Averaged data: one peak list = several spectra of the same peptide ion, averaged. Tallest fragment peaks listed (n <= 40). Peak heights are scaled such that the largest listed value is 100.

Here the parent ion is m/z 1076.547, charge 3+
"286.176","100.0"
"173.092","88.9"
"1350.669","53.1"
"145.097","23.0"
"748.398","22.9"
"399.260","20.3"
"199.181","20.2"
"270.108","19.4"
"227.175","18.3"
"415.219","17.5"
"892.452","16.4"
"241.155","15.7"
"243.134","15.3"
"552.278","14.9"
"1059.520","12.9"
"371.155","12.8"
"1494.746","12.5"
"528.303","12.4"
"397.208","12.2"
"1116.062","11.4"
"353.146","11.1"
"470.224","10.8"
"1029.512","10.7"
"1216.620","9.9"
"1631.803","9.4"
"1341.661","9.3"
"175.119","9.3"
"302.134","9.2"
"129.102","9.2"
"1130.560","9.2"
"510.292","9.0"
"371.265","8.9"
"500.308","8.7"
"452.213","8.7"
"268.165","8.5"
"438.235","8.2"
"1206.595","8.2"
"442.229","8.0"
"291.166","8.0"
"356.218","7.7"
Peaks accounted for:
| m/z | ion |
|---|---|
| 291.166 | y3 +SGK |
| 438.235 | y4 +F |
| 552.278 | y5 +N |
| 748.398 | y7 +PV |
| 892.452 | y9 +GS |
| 1029.512 | y10 +H |
| 1130.560 | y11 +T |
| 1494.746 | y15 |
| 1631.803 | y16 +H |
| 1059.520 | y21^2 |
| 1116.062 | y22^2 +L |
| 1350.669 | y27^2 |
| 173.092 | b2 +TA |
| 286.176 | b3 +L |
| 399.260 | b4 +L |
| 528.303 | b5 +E |
| 129.102 | y1-H2O |
| 1341.661 | y27-H2O^2 |
| 268.165 | b3-H2O |
| 510.292 | b5-H2O |
| 145.097 | a2 |
| 371.265 | a4 |
| 500.308 | a5 |
| 199.181 | internal-LL-CO |
| 227.175 | internal-LL |
| 243.134 | internal-LE |
| 270.108 | internal-PGD |
| 356.218 | internal-LLE |
| 371.155 | internal-PGDT |
| 397.208 | internal-LEPG |
| 470.224 | internal-PGDTV |
Match: TALLEPGDTVLGMNLAHGGHLTHGSPVNFSGK
Reliability: 0.90
Mods: none; Elemental formula: C141H223N41O44S; Calculated mass: 3226.6193 Da; Matched intensity: 86%; Residues whose order the peaks leave open: T1-A2, P6-V10, G12-A16, G18-L21, G24-S25, P26-V27, S30-K32

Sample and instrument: Source organism: Escherichia coli. Peptide fragmentation: HCD.